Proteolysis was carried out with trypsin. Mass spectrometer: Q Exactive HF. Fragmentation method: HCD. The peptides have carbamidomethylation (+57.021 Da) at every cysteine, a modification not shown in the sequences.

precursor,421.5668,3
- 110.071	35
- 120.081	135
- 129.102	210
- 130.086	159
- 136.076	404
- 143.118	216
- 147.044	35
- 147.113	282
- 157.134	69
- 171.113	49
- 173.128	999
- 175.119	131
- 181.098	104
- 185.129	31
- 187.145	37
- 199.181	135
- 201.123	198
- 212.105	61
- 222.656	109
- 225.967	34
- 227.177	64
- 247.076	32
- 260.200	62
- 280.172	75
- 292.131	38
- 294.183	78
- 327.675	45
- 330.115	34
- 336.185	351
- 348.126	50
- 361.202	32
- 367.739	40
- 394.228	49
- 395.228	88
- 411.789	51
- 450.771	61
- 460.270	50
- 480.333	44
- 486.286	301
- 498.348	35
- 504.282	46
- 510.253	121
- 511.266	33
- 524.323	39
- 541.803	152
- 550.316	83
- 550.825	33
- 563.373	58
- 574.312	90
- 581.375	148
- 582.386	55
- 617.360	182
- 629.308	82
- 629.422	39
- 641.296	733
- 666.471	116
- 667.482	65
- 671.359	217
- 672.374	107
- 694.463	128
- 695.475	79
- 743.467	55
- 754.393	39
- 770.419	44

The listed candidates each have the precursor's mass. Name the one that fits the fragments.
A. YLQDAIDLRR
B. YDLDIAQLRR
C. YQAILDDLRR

Option: C; peptide: YQAILDDLRR. Matching the b and y ions to the spectrum gives 5 for A, 3 for B and 8 for C.

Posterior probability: 0.99
Fragment annotation: [(136.08, "immonium Y"), (175.12, "y(1)+"), (222.66, "y(3)++"), (280.17, "y(4)++"), (292.13, "b(2)+"), (394.23, "y(6)++"), (450.77, "y(7)++"), (486.29, "y(8)++"), (541.80, "y(9)-NH3++"), (550.32, "y(9)++"), (770.42, "y(6)-NH3+")]